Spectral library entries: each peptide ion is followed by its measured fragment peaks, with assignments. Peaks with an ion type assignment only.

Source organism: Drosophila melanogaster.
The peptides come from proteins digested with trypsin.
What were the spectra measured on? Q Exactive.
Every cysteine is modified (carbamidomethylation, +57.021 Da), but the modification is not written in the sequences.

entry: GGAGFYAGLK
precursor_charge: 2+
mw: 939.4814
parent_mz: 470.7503
mzs: [101.070,115.050,120.081,129.066,130.086,136.076,147.113,177.102,186.088,205.097,260.197,292.128,317.220,388.255,551.322,698.380,755.409]
intensities: [22.9,18.5,69.3,10.5,25.2,100.0,35.2,10.8,24.0,11.0,6.8,6.8,38.5,33.0,53.7,13.8,79.6]
assignment: ["int. GA-CO","b2","immonium F","int. GA","y1-NH3","immonium Y","y1","int. GF-CO","b3","int. GF","y2","int. YAG","y3","y4","y5","y6","y7"]
Match confidence: highly likely

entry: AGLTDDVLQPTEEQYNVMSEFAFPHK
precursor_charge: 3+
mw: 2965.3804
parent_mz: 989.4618
mzs: [101.071,110.072,120.081,129.102,136.076,147.113,235.119,242.149,266.160,284.171,310.141,325.187,328.149,330.130,332.108,341.219,343.199,363.214,381.224,457.190,528.294,555.238,573.251,585.252,599.331,644.320,654.306,672.322,746.393,748.318,767.390,785.394,875.438,895.439,913.464,962.462,1027.471,1093.509,1148.036,1192.580,1306.610,1469.665,2035.886,2053.935,2163.966]
intensities: [4.3,8.5,7.2,4.9,16.5,5.1,29.3,18.6,4.2,15.6,9.3,3.9,8.0,5.8,13.0,5.0,3.8,4.9,72.3,5.5,17.3,6.3,13.0,15.4,7.6,7.9,22.9,18.3,13.0,4.3,6.3,15.0,8.2,3.8,31.0,25.9,5.5,47.2,5.4,6.3,23.4,7.0,24.1,100.0,32.6]
assignment: ["a2","immonium H","immonium F","y1-H2O","immonium Y","y1","int. PH","b3","y2-H2O","y2","int. PTE-H2O","b4-H2O","int. PTE","int. DDV","int. TDD","int. VLQ","b4","y3-H2O","y3","int. PTEE","y4","b6-H2O","b6","int. PTEEQ","y5","a7","b7-H2O","b7","y6","int. PTEEQY","b8-H2O","b8","y7","b9-H2O","b9","y8","y17++","y9","y19++","y10","y11","y12","y17-H2O","y17","y18-H2O"]
Match confidence: highly likely

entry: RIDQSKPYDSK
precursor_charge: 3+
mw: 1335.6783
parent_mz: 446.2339
mzs: [101.071,101.108,129.102,130.086,136.076,147.113,234.145,305.146,349.174,376.150,385.220,512.236,513.278,552.281,572.313,591.276,600.312,609.287,728.404]
intensities: [65.1,4.0,100.0,19.7,3.0,33.6,40.3,3.1,3.8,21.2,33.3,3.5,12.3,5.4,4.8,33.2,19.7,29.3,15.4]
assignment: ["immonium Q","immonium K","y1-H2O","y1-NH3","immonium Y","y1","y2","y5++","y3","int. PYD","b3","y4","b4","b9++","a5","y5-H2O","b5","y5","b6"]
Match confidence: almost certain

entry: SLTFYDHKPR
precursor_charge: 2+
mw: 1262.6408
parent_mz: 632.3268
mzs: [110.072,120.081,136.076,173.129,175.119,201.123,272.171,284.160,302.171,400.266,408.210,431.229,523.761,532.270,537.326,652.348,815.410,962.488,1063.529]
intensities: [31.5,17.3,6.2,100.0,10.2,38.3,34.2,19.4,23.1,12.4,12.4,9.2,17.8,16.6,93.9,17.9,70.2,56.1,25.1]
assignment: ["immonium H","immonium F","immonium Y","a2","y1","b2","y2","b3-H2O","b3","y3","y6++","b4-H2O","y8-NH3++","y8++","y4","y5","y6","y7","y8"]
Match confidence: almost certain

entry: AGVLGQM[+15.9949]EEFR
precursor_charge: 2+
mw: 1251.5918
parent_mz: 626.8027
mzs: [101.070,120.081,129.066,158.092,171.113,175.119,185.165,186.087,200.139,213.159,228.134,299.170,322.188,428.181,451.229,504.726,513.237,580.271,663.307,727.301,791.371,848.387,855.356,895.376,912.384,961.475,1025.479]
intensities: [5.5,10.5,6.8,2.5,2.7,15.9,7.0,3.1,11.7,2.0,74.3,2.6,19.4,2.7,6.5,2.0,10.0,14.0,5.1,17.3,15.0,70.4,5.0,6.6,100.0,22.8,24.3]
assignment: ["a2","immonium F","b2","y1-NH3","int. LG","y1","int. VL-CO","int. GQ","a3","int. VL","b3","int. LGQ","y2","y6++","y3","y8-NH3++","y8++","y4","y5-CH4SO","y5","y6-CH4SO","y7-CH4SO","y6","y7-NH3","y7","y8-CH4SO","y8"]
Match confidence: almost certain